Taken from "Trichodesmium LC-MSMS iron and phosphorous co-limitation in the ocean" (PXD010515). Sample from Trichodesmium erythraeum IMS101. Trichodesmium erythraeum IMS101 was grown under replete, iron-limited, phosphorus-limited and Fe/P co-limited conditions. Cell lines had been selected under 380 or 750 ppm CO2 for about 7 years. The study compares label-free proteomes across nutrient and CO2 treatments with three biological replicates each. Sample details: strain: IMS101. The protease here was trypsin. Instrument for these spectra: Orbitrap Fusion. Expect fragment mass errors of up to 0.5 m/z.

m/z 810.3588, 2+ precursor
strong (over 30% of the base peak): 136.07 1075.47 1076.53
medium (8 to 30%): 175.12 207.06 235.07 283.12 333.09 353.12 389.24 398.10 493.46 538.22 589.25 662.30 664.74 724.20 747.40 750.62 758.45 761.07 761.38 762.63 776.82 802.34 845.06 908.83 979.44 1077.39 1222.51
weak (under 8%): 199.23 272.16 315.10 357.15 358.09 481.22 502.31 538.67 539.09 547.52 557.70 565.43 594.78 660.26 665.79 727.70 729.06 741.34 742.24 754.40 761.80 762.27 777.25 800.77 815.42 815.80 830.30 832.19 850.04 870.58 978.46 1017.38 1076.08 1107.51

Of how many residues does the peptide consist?
14 amino acid residues.

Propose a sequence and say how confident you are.
YAYFPGC[Carbamidomethyl]VAQGAC[Carbamidomethyl]R
Confidence: near certain, 99%
Runners-up: none

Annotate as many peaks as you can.
| m/z | ion |
|---|---|
| 175.12 | y1 |
| 207.06 | a2 |
| 235.07 | b2 |
| 398.10 | b3 |
| 538.22 | y10 2+ |
| 662.30 | y6 |
| 761.38 | y7 |
| 802.34 | prec-NH3 2+ |
| 978.46 | y9 |
| 1075.47 | y10 |
| 1222.51 | y11 |